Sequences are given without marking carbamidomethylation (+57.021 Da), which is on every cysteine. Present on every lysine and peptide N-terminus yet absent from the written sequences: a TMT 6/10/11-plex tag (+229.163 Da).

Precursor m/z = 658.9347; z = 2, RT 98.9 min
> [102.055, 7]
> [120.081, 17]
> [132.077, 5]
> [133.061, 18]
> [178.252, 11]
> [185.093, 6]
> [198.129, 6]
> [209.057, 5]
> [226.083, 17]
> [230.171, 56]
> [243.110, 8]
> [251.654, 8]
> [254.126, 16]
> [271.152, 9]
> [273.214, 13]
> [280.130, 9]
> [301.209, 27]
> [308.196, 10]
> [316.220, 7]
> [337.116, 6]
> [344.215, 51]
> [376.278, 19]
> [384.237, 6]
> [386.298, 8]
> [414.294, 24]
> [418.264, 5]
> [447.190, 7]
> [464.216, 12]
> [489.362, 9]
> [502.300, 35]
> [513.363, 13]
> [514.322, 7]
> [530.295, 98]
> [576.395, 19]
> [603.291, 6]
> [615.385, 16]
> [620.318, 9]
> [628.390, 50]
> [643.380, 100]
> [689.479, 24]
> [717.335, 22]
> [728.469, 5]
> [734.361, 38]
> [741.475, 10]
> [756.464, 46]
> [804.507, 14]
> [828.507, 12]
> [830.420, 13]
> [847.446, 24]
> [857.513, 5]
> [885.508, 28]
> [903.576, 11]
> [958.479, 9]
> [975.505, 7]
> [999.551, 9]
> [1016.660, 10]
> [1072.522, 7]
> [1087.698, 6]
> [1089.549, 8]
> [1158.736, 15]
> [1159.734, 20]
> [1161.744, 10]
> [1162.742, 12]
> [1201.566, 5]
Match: ALVDISLK
Confidence in the match: almost certain, 99%
Modifications: only the fixed ones
Molecular formula: C55[13C]8H111N11[15N]2O16
Precursor error: +5.1 ppm
Matched intensity: 28%
Neutral mass: 1315.855 Da
Annotated peaks: 230.171 is intact tag, 273.214 is a(1), 301.209 is b(1), 376.278 is y(1), 386.298 is a(2), 414.294 is b(2), 489.362 is y(2), 513.363 is b(3), 576.395 is y(3), 628.390 is b(4), 689.479 is y(4), 741.475 is b(5), 804.507 is y(5), 828.507 is b(6), 903.576 is y(6), 1016.660 is y(7)

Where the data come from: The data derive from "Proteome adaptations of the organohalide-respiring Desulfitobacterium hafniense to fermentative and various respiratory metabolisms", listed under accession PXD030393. The sample derives from Desulfitobacterium hafniense DCB-2. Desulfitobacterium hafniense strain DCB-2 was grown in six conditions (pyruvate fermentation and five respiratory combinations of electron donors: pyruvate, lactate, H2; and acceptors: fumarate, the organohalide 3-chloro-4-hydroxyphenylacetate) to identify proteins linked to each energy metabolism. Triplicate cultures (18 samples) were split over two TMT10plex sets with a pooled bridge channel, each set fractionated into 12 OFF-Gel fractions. The sample: strain: DCB-2; material: cells; extract: OFF-Gel peptide fraction; fraction: 06. Digestion protease: trypsin. Measured on Orbitrap Fusion Lumos (HCD).